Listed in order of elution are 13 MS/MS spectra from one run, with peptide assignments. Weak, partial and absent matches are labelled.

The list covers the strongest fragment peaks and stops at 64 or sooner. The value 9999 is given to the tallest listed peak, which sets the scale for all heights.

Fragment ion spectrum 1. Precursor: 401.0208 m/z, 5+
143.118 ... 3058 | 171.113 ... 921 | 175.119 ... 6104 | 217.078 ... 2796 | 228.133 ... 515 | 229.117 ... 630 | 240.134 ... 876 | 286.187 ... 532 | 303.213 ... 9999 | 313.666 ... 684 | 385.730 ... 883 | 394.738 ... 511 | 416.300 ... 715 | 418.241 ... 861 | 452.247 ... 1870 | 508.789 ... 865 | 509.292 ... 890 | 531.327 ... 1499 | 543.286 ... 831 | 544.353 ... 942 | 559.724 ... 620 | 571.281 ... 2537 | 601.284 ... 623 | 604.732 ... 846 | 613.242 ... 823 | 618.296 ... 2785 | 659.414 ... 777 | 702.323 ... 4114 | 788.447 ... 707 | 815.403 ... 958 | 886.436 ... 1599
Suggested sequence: no peptide assigned

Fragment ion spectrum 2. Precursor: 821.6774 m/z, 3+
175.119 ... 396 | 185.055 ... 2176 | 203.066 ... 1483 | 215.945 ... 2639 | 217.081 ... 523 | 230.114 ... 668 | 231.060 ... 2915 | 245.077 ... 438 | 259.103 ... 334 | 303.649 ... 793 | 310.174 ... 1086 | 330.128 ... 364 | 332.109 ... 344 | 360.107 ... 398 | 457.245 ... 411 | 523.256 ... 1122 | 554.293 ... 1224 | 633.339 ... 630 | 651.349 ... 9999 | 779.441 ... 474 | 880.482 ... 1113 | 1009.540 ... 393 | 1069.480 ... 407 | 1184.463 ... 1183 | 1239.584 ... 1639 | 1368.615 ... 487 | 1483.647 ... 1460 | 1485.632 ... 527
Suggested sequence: none found
A peptide near this m/z would explain some peaks: DDVGNSEDFDEDDETKPPFYK, charge 3, m/z 821.34; its peaks: b2 = 231.060; y2 = 310.174; b3 = 330.128; y3 = 457.245; y5 = 651.349; y6 = 779.441; y8 = 1009.540; y10 = 1239.584

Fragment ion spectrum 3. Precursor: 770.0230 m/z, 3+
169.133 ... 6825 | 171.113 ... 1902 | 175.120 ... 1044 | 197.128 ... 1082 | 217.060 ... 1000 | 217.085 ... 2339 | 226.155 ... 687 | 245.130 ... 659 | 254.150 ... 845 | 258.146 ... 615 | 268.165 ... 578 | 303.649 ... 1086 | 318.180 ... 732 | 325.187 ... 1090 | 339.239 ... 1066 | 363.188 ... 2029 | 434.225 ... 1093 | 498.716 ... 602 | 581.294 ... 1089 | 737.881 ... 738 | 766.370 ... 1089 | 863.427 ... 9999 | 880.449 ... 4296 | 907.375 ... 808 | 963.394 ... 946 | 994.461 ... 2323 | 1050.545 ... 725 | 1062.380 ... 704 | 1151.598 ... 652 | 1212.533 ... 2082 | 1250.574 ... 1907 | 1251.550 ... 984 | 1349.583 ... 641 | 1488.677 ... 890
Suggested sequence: none found

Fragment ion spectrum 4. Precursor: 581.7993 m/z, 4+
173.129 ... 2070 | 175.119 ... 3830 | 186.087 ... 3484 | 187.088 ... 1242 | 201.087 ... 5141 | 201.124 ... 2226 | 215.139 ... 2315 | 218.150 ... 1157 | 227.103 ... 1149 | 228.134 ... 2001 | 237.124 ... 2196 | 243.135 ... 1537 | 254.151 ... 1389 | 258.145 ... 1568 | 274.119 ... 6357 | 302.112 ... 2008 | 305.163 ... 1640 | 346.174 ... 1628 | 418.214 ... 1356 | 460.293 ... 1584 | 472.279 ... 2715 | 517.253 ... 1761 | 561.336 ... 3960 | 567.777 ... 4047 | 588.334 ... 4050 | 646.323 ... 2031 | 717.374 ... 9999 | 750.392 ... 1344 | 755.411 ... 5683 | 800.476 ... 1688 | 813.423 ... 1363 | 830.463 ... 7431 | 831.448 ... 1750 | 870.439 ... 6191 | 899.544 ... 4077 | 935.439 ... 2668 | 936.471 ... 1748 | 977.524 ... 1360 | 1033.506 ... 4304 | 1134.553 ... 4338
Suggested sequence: unassigned

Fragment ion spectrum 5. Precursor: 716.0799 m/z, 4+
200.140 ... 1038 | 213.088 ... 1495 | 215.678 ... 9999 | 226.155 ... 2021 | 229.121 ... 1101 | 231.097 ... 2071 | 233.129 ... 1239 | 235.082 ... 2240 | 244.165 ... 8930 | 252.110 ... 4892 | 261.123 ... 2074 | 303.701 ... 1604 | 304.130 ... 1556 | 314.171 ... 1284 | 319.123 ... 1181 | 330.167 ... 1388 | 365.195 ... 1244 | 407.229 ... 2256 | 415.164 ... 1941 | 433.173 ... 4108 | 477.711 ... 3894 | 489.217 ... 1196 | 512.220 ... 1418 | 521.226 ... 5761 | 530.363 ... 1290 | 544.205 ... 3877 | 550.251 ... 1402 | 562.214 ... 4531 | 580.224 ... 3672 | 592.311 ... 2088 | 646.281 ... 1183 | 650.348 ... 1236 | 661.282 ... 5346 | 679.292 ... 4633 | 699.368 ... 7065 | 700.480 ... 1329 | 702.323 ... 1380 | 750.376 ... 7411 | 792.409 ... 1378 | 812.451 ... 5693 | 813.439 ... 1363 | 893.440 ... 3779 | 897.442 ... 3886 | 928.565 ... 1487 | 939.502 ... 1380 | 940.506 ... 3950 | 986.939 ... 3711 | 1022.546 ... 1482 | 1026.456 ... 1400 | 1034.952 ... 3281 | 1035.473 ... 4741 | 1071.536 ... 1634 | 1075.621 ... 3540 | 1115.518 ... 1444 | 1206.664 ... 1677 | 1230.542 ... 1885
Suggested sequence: unknown
A peptide near this m/z would explain some peaks: KGSSPELIQMFNNGLAALKK, charge 3, m/z 716.06; its peaks: y5 = 530.363; b7 = 699.368; b8 = 812.451; b9 = 940.506; y10 = 1075.621; y11 = 1206.664

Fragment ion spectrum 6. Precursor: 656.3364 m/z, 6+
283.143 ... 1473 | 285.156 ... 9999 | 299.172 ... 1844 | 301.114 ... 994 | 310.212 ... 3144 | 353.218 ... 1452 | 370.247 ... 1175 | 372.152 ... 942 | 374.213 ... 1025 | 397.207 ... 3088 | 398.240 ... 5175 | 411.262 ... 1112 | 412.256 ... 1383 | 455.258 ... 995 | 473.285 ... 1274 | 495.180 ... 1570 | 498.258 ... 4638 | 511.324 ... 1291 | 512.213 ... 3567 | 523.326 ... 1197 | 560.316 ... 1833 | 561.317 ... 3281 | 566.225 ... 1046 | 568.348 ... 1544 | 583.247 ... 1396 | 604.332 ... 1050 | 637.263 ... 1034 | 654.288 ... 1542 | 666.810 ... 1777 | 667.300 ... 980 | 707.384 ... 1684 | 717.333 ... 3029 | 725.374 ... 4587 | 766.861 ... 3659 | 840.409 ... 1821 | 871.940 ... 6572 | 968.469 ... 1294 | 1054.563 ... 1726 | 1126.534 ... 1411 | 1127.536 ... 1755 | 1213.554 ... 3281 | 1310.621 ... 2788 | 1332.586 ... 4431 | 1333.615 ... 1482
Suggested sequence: unassigned

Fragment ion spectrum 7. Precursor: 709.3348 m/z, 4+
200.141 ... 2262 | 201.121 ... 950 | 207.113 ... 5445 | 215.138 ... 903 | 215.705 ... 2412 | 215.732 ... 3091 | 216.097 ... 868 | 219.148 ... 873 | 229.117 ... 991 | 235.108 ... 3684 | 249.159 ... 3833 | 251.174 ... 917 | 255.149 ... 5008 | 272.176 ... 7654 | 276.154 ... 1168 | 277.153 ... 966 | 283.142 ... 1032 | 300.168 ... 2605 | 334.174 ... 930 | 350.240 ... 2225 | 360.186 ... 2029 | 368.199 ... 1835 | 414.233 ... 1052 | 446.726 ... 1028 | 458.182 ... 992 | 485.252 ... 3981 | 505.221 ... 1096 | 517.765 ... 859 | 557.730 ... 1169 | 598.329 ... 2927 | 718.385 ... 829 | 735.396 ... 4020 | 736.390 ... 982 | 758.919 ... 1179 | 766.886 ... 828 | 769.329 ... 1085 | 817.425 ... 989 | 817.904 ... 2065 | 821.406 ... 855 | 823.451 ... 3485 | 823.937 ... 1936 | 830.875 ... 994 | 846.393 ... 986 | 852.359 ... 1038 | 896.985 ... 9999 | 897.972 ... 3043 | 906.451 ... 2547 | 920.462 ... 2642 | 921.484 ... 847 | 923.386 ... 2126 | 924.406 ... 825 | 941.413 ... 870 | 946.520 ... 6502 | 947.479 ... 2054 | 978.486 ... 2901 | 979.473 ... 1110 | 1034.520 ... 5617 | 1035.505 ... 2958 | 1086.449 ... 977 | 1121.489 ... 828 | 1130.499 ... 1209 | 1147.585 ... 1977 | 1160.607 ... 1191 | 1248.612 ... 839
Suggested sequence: unknown

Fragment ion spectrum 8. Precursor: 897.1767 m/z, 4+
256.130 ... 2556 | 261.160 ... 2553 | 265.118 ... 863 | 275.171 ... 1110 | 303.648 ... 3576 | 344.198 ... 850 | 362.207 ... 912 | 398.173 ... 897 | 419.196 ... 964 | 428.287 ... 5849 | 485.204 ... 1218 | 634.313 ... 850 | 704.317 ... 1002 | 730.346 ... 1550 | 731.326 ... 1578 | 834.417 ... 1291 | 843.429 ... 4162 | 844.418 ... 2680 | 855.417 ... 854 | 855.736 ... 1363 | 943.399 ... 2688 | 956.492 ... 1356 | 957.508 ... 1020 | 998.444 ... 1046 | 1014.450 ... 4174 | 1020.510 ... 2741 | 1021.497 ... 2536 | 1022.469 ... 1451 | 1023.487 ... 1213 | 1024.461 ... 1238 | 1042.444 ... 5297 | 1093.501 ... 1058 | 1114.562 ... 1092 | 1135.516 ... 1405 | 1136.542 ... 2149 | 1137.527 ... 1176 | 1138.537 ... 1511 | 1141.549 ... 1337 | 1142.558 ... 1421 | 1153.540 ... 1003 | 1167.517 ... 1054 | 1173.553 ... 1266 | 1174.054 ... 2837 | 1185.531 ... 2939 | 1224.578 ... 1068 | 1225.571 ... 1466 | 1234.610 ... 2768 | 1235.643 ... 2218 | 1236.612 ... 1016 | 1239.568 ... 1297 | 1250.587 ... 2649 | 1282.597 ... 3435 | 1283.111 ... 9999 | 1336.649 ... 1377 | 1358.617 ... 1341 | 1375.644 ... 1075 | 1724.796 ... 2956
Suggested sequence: no reliable match

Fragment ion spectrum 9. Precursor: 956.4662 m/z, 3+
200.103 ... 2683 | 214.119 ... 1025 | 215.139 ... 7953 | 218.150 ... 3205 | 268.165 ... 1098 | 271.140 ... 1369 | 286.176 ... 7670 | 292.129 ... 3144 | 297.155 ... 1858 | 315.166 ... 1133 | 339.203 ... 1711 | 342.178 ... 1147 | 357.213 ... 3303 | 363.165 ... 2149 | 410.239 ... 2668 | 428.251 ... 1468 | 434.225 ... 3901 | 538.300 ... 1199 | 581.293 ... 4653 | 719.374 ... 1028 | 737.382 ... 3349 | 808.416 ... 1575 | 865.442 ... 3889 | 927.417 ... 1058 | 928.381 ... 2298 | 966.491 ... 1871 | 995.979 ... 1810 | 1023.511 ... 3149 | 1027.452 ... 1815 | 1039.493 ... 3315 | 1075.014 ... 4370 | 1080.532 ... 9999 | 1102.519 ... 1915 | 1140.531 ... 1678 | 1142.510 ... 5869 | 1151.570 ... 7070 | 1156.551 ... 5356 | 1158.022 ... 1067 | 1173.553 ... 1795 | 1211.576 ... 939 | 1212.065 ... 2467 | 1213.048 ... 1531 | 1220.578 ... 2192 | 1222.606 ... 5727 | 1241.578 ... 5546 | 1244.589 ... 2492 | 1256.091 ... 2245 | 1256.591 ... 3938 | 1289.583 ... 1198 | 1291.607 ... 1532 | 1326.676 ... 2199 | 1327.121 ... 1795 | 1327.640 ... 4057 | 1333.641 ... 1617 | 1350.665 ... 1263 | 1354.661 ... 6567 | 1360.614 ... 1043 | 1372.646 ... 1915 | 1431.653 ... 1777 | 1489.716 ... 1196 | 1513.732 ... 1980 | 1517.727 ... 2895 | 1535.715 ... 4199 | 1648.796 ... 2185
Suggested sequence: no confident match

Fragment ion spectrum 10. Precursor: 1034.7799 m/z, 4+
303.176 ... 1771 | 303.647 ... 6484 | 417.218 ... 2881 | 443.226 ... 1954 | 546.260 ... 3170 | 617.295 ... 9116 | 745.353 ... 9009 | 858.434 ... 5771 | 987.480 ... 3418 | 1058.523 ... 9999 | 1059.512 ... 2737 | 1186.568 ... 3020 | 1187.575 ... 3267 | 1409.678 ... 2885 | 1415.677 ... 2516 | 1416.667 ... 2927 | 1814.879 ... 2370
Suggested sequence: unidentified

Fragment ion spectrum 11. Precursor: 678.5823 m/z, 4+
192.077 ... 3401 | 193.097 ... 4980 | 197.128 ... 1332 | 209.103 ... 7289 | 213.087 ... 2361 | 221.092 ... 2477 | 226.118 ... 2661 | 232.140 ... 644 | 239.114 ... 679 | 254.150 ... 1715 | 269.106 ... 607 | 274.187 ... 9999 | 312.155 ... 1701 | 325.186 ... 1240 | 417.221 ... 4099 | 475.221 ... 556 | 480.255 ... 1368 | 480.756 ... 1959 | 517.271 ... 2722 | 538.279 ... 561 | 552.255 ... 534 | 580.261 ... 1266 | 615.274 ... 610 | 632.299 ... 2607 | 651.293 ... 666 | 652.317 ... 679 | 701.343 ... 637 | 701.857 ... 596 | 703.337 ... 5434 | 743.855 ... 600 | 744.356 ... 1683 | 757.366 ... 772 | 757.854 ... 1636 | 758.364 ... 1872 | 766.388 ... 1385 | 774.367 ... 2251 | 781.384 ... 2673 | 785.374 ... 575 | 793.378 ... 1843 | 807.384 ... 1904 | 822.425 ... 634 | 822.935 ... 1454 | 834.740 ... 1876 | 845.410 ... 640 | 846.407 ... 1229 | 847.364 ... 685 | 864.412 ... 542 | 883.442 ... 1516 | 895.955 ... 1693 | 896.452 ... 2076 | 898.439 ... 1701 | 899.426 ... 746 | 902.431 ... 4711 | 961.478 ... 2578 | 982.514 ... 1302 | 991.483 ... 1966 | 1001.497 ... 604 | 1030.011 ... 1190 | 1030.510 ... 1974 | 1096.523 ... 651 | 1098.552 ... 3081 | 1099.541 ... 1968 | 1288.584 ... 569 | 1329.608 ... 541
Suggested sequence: no reliable match

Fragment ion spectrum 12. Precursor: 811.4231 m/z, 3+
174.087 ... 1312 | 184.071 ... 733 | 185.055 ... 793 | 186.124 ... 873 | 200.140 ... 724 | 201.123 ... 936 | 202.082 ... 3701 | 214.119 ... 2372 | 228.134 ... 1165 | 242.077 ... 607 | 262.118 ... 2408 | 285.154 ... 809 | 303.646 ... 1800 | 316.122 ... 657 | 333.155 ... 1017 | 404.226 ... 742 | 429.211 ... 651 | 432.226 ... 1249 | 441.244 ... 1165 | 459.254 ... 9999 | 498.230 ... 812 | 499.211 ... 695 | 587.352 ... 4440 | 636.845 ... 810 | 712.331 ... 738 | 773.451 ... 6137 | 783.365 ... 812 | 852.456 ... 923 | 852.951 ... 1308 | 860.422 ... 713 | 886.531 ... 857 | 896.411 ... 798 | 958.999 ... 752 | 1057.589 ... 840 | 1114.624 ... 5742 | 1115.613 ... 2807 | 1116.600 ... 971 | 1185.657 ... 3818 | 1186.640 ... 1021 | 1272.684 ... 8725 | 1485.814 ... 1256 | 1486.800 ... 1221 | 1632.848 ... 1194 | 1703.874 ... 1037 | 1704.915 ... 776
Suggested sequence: no reliable match

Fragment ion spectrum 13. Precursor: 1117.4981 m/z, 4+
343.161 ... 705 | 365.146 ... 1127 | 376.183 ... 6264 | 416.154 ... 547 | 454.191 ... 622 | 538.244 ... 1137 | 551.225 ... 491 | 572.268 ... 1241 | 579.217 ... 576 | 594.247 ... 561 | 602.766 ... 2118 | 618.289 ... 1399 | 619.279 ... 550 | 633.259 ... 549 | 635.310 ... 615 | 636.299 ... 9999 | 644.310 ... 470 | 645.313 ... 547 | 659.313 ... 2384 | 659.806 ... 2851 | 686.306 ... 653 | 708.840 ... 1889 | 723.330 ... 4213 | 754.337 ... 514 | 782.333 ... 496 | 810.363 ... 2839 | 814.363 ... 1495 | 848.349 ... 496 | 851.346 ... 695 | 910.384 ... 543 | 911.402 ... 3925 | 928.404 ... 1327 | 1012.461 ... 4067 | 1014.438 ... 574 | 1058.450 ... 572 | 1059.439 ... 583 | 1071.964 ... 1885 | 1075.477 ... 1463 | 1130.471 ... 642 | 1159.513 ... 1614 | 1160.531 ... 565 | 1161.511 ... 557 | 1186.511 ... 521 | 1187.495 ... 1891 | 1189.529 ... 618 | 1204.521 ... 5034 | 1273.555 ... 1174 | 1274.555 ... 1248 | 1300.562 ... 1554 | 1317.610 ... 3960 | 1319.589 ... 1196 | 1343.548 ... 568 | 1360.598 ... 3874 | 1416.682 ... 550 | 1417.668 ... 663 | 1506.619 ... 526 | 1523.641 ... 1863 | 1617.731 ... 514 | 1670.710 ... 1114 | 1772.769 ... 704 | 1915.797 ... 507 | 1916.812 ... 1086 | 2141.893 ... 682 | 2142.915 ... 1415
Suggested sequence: none found

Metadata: Source species: Streptococcus mutans serotype C. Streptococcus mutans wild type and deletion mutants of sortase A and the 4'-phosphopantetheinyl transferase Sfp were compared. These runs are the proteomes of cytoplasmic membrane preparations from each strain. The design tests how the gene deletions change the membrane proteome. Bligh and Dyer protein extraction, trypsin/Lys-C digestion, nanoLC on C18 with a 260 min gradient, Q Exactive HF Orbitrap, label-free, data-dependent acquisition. Experimental condition: material: cytoplasmic membrane; medium: Terleckyj defined medium; genotype: srtA deletion. Digestion of the proteins employed trypsin. Instrument = Q Exactive HF.